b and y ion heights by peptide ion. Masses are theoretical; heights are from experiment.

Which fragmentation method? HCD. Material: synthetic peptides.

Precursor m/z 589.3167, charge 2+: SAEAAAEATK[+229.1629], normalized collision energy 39
159.076 : 46 "b2"; 288.119 : 48 "b3"; 359.156 : 30 "b4"; 376.276 : 48 "y1"; 430.193 : 18 "b5"
477.323 : 80 "y2"; 501.230 : 7 "b6"; 548.361 : 100 "y3"; 630.273 : 2 "b7"; 677.403 : 80 "y4"
748.440 : 90 "y5"; 819.477 : 42 "y6"; 890.514 : 14 "y7"; 1019.557 : 2 "y8"

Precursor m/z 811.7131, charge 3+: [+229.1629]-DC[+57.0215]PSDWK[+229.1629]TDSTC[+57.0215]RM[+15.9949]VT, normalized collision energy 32
345.197 : 27 "b1"; 505.228 : 18 "b2"; 674.342 : 27 "b7²⁺"; 782.379 : 100 "b9²⁺"; 804.340 : 100 "b5"
815.400 : 55 "y11²⁺"; 870.381 : 18 "y7"; 1108.003 : 18 "b14²⁺"

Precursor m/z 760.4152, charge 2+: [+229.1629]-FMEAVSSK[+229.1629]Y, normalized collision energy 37
377.239 : 80 "b1"; 508.279 : 35 "b2"; 539.339 : 31 "y2"; 626.371 : 34 "y3"; 637.322 : 100 "b3"
669.878 : 26 "b8²⁺"; 708.359 : 97 "b4"; 713.403 : 77 "y4"; 807.427 : 75 "b5"; 812.472 : 39 "y5"
883.509 : 55 "y6"; 894.459 : 34 "b6"; 981.491 : 20 "b7"; 1012.551 : 29 "y7"; 1143.592 : 58 "y8"

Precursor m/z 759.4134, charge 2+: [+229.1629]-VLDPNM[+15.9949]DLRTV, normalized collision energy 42
219.134 : 6 "y2"; 329.239 : 41 "b1"; 375.235 : 4 "y3"; 442.323 : 19 "b2"; 488.319 : 67 "y4"
557.350 : 100 "b3"; 603.346 : 4 "y5"; 654.402 : 3 "b4"; 768.445 : 6 "b5"; 961.477 : 2 "y8"
1299.693 : 2 "b9"

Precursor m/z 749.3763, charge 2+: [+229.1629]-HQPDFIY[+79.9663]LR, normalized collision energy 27
175.119 : 32 "y1"; 288.203 : 5 "y2"; 367.229 : 55 "b1"; 427.722 : 2 "b5²⁺"; 484.264 : 4 "b6²⁺"
495.288 : 100 "b2"; 531.233 : 7 "y3"; 592.340 : 2 "b3"; 605.778 : 12 "b7²⁺"; 644.317 : 4 "y4"
662.320 : 3 "b8²⁺"; 707.367 : 54 "b4"; 791.385 : 60 "y5"; 854.436 : 3 "b5"; 967.520 : 7 "b6"
1003.465 : 62 "y7"; 1131.523 : 3 "y8"; 1210.550 : 4 "b7"; 1323.634 : 11 "b8"

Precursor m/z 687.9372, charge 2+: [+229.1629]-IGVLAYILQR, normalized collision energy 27
175.119 : 65 "y1"; 303.178 : 10 "y2"; 343.254 : 100 "b1"; 400.276 : 26 "b2"; 416.262 : 11 "y3"
499.344 : 44 "b3"; 529.346 : 9 "y4"; 612.428 : 23 "b4"; 683.465 : 35 "b5"; 692.409 : 21 "y5"
763.446 : 26 "y6"; 846.529 : 31 "b6"; 876.530 : 55 "y7"; 959.613 : 45 "b7"; 975.599 : 10 "y8"
1032.620 : 95 "y9"; 1200.755 : 29 "b9"